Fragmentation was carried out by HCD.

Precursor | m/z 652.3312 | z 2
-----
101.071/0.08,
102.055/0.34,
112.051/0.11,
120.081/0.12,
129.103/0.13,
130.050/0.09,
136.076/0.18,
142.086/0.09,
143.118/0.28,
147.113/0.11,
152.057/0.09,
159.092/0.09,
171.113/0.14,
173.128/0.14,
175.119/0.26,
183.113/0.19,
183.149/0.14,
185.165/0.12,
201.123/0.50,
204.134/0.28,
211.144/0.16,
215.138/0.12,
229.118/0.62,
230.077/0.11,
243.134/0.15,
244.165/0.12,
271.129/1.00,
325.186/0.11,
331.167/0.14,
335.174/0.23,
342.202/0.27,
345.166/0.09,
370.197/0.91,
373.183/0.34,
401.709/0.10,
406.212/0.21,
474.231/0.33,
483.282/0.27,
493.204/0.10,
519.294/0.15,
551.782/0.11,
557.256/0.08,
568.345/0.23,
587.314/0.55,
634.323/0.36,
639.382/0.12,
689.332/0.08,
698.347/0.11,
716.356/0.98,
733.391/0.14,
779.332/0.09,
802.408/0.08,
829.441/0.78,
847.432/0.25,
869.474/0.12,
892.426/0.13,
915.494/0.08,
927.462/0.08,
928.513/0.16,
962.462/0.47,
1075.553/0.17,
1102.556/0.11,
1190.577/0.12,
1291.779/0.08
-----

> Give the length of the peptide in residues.
12 amino acid residues.

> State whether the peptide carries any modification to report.
None.

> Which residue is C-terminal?
Lysine [K].

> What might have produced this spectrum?
LDIDNVDLAMGK
Est. probability: 0.99

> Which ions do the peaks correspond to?
y1 147.113; y2 204.134; y3 335.174; y4 406.212; y5 519.294; y6 634.323; y7 733.391; y8 847.432; y9 962.462; y10 1075.553; y11 1190.577; b2 229.118; b3 342.202; y1-H2O 129.103; a2 201.123

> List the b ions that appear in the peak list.
b2 and b3.

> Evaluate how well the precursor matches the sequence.
Compared with the calculated m/z (652.3318), the error amounts to -0.8 ppm.

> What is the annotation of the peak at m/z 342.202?
The ion observed at m/z 342.202 is b3. It represents the first 3 residues (LDI), charge 1+.